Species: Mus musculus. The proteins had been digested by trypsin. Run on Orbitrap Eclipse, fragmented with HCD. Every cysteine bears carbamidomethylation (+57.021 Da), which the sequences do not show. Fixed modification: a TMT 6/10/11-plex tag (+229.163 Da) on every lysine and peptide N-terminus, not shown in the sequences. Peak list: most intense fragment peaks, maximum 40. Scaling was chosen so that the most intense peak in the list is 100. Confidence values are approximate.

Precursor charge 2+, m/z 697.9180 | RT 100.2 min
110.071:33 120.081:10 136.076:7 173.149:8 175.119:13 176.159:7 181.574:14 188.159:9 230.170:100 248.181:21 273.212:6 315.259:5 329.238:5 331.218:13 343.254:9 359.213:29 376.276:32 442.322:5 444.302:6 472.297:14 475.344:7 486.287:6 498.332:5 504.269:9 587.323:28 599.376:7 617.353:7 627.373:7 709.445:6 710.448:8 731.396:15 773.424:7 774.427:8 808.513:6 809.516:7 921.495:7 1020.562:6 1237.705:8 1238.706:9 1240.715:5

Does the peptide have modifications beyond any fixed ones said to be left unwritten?
No reportable modification.

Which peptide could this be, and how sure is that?
EIDVSFVK (confidence 99%)

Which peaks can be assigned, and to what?
376.28 y1
475.34 y2
709.45 y4
808.51 y5
359.21 b1
472.30 b2
587.32 b3
773.42 b5
331.22 a1
444.30 a2
120.08 imm F
230.17 intact tag

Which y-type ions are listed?
y1, y2, y4 and y5.

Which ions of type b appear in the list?
b1, b2, b3 and b5.

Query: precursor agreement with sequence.
Error -0.6 ppm vs. calculated m/z 697.9184.

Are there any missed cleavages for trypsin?
No.